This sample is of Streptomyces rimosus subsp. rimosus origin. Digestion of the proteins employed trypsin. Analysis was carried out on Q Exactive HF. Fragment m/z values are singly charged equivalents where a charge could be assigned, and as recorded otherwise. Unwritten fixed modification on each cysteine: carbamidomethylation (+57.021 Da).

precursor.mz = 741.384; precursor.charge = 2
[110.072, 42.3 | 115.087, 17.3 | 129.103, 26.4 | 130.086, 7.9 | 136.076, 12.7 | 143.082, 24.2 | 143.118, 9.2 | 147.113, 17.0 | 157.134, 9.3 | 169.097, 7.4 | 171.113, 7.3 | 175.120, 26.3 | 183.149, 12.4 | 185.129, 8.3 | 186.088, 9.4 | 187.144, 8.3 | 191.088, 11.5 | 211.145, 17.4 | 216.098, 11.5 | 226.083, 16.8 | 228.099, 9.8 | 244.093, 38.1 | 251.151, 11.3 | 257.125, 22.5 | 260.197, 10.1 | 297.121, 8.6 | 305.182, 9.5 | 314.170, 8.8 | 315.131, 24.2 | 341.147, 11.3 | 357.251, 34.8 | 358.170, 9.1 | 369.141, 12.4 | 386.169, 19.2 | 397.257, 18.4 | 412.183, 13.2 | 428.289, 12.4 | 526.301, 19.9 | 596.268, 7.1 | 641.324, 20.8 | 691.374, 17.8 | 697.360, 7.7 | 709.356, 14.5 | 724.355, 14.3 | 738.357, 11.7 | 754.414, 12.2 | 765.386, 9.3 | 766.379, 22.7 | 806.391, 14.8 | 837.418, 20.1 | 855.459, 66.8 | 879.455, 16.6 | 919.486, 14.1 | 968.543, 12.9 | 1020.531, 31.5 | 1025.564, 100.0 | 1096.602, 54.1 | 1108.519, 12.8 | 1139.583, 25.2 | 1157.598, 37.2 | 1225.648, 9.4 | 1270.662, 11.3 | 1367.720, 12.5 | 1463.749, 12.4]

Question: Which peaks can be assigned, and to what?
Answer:
110.07  immonium H
115.09  a2
129.10  y1-H2O
130.09  y1-NH3
143.08  b2
143.12  int GI-CO
147.11  y1
171.11  int GI
186.09  int AN
216.10  int NE-CO
226.08  int NE-H2O
244.09  int NE
251.15  int HL
257.13  b3
260.20  y2
297.12  int ANE-H2O
315.13  int ANE
358.17  a4
369.14  b4-NH3
386.17  b4
397.26  y3
526.30  y4
641.32  y5
697.36  y13-NH3++
754.41  y6
855.46  y7
968.54  y8
1025.56  y9
1096.60  y10
1225.65  y11

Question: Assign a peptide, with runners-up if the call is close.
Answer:
1. AANEAGITLDEHLK, very strong

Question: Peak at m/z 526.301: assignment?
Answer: It is y4 at m/z 526.301: the last 4 residues (EHLK), charge 1+.